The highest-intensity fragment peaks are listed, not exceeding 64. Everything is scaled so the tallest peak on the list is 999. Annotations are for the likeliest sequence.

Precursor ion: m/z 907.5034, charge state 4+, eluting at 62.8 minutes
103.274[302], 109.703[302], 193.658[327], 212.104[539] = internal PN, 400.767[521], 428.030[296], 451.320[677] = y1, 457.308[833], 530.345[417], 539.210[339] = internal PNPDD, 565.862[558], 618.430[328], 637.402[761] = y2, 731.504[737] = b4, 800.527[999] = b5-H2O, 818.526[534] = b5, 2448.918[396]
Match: [TMTpro]-TVLLSIQALLSAPNPDDPLANDVAEQWK[TMTpro]
Match confidence: 0.60

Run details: Organism(s): Mus musculus. The sample was digested using trypsin. The mass spectrometer used for acquisition was Orbitrap Fusion Lumos.